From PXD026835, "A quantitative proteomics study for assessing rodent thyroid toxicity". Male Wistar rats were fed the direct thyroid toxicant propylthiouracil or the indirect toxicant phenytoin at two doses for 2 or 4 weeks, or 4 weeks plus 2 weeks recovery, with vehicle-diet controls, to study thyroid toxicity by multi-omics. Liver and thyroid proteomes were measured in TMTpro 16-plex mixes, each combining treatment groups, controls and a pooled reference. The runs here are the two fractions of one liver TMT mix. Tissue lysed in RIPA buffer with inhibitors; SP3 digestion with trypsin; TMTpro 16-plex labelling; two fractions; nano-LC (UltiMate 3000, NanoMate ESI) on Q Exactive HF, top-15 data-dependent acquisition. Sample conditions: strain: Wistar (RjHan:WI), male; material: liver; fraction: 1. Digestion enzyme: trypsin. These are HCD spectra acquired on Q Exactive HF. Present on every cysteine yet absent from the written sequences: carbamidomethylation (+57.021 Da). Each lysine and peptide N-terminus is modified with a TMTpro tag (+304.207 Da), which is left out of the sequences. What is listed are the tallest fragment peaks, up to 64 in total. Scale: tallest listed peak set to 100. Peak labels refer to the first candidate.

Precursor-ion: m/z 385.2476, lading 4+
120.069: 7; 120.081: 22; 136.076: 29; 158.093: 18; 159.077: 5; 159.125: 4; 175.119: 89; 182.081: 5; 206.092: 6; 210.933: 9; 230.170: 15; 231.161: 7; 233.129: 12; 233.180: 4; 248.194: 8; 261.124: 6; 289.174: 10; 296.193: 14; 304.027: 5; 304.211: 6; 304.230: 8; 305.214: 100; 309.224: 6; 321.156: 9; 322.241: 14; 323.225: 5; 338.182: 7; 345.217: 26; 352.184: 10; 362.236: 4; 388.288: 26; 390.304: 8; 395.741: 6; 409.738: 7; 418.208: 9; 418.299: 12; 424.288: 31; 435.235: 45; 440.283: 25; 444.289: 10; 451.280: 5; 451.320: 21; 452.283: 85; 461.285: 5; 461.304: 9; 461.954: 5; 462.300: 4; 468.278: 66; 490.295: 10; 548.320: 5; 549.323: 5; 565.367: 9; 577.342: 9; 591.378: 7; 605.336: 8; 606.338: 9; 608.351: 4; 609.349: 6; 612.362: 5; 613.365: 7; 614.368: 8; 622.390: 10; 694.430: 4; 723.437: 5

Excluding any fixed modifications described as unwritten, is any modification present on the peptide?
Modifications to report: none.

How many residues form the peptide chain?
Residue count: 7.

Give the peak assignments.
175.119: y1+
304.211: y2++
231.161: b1++
345.217: b3++
409.738: b4++
158.093: y1-NH3+
305.214: tag ion

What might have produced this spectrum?
1. RLDELKR (prob. 0.99)

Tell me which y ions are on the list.
y1 and y2.